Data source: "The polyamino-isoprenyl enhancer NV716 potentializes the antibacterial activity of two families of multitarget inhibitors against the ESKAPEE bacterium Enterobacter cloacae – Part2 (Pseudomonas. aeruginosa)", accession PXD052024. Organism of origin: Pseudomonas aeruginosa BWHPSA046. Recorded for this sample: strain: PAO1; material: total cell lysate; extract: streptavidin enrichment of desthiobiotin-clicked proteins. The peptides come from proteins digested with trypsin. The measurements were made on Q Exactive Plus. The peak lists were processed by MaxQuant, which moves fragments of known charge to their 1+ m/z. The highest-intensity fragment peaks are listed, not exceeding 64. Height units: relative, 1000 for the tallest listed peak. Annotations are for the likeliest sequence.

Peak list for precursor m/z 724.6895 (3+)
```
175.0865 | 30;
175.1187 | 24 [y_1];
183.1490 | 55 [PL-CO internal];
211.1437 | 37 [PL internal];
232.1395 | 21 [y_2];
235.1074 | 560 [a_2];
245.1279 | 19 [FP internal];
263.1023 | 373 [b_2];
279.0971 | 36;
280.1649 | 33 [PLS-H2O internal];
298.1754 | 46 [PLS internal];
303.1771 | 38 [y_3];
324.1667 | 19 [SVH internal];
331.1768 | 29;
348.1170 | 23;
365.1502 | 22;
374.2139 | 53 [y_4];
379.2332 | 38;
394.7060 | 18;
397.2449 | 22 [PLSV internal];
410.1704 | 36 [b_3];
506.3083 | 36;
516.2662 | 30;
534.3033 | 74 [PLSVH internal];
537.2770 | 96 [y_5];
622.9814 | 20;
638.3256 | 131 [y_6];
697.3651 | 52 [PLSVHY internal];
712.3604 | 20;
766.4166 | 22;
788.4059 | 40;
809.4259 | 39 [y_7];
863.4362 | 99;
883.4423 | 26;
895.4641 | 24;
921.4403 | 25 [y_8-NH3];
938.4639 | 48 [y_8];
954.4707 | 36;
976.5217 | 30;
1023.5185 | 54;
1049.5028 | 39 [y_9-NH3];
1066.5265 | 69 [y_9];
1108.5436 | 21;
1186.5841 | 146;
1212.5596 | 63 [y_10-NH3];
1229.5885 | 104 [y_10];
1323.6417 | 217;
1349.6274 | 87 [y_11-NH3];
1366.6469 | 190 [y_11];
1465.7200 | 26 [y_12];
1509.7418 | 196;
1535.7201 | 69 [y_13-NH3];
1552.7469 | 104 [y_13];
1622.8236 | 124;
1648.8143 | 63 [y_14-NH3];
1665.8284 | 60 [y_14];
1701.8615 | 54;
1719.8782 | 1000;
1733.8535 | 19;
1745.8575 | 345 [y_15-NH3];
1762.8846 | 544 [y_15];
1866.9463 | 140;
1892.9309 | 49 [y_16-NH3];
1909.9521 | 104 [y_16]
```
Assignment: DFFPLSVHYQEK(carb)TYAAGR
Confidence: 0.90
PTMs: carbamylation on K12; Elemental formula: C100H142N26O29; Error: +1.4 ppm; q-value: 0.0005; Protein: Polyribonucleotide nucleotidyltransferase (pnp, Q9HV59); Protein positions: 54-71; Taxon: Pseudomonas aeruginosa; Residues whose order the peaks leave open: D1-F2